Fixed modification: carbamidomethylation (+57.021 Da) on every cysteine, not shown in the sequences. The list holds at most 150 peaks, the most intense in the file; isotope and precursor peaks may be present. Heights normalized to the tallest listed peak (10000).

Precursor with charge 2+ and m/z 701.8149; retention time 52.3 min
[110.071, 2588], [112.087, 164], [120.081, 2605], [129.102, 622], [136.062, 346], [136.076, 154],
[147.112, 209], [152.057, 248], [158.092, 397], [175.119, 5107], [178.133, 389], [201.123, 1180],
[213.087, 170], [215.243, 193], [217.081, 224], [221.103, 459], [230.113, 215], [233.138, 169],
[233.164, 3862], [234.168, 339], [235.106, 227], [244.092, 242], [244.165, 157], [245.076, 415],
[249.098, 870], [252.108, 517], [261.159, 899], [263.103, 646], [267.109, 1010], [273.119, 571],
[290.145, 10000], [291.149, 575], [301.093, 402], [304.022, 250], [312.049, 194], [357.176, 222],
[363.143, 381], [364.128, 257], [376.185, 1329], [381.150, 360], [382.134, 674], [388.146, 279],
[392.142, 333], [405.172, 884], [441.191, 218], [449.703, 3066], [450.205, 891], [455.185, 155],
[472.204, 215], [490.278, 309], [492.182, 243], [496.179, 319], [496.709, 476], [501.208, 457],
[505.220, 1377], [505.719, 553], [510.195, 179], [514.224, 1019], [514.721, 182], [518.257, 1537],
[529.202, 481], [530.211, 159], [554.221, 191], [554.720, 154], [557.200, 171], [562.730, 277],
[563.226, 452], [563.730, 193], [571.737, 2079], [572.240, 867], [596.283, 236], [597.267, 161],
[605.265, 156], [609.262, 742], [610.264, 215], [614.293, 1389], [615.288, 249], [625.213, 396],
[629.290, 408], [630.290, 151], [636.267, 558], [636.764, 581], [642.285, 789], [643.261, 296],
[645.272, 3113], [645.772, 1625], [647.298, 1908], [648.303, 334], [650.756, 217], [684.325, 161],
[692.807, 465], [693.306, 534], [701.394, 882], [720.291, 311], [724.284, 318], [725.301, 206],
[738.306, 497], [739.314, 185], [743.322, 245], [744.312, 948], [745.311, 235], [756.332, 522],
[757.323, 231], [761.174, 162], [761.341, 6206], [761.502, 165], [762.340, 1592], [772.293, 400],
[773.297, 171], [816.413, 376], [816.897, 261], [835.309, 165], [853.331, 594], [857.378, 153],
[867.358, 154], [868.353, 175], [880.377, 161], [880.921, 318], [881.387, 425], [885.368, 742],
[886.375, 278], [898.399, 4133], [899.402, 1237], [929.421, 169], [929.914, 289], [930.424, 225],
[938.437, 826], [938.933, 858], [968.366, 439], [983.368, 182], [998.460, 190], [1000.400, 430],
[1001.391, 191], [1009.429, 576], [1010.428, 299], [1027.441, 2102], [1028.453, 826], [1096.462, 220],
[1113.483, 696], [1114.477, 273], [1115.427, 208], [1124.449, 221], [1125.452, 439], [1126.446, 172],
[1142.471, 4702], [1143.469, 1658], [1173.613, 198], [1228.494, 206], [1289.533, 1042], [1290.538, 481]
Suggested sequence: IFDEHNELDDR
Posterior probability: 0.99
PTMs: none
Chemical formula: C59H87N17O23
Monoisotopic mass: 1401.6161 Da
Precursor mass error: -0.6 ppm
Share of listed intensity explained: 79%
Backbone bonds with an ion: 10 of 10
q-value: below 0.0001
Protein: DUF465 domain-containing protein (HCBAA847_2110, A0AAI8QHS5)
Peak annotations:
  175.119 y(1)
  290.145 y(2)
  405.172 y(3)
  518.257 y(4)
  647.298 y(5)
  761.341 y(6)
  898.399 y(7)
  449.703 y(7)²⁺
  1027.441 y(8)
  514.224 y(8)²⁺
  1142.471 y(9)
  571.737 y(9)²⁺
  1289.533 y(10)
  645.272 y(10)²⁺
  261.159 b(2)
  376.185 b(3)
  642.285 b(5)
  756.332 b(6)
  885.368 b(7)
  998.460 b(8)
  1113.483 b(9)
  158.092 y(1)-NH3
  273.119 y(2)-NH3
  388.146 y(3)-NH3
  629.290 y(5)-H2O
  744.312 y(6)-NH3
  441.191 y(7)-NH3²⁺
  1009.429 y(8)-H2O
  1124.449 y(9)-H2O
  562.730 y(9)-H2O²⁺
  563.226 y(9)-NH3²⁺
  636.267 y(10)-H2O²⁺
  636.764 y(10)-NH3²⁺
  867.358 b(7)-H2O
  868.353 b(7)-NH3
  1096.462 b(9)-NH3
  233.164 a(2)
  614.293 a(5)
  857.378 a(7)
  692.807 prec-H2O²⁺
  693.306 prec-NH3²⁺
  217.081 int. DE-CO
  235.106 int. FD-CO
  244.092 int. NE
  245.076 int. DE
  249.098 int. EH-H2O
  252.108 int. HN
  263.103 int. FD
  267.109 int. EH
  357.176 int. NEL
  363.143 int. EHN-H2O
  381.150 int. EHN
  382.134 int. DEH
  392.142 int. FDE
  472.204 int. NELD
  496.179 int. DEHN
  510.195 int. EHNE
  529.202 int. FDEH
  110.071 immonium H
  112.087 immonium R-NH3
  120.081 immonium F
  234.168 a(2) isotope
  291.149 y(2) isotope
  450.205 y(7)²⁺ isotope
  514.721 y(8)²⁺ isotope
  563.730 y(9)-NH3²⁺ isotope
  572.240 y(9)²⁺ isotope
  630.290 y(5)-H2O isotope
  645.772 y(10)²⁺ isotope
  648.303 y(5) isotope
  745.311 y(6)-NH3 isotope
  762.340 y(6) isotope
  886.375 b(7) isotope
  899.402 y(7) isotope
  1010.428 y(8)-H2O isotope
  1028.453 y(8) isotope
  1143.469 y(9) isotope
  1290.538 y(10) isotope

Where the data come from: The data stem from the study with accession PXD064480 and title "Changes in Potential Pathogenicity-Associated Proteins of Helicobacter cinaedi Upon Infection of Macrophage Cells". organism=Helicobacter cinaedi CCUG 18818 = ATCC BAA-847. Proteome of Helicobacter cinaedi strain BAA-847 was profiled under standard culture conditions and after 24 h infection of M1-type macrophages derived from donor blood, to find proteins linked to pathogenicity and foam cell formation. The protein sample was treated with trypsin for digestion. The instrument in this experiment was Q Exactive HF.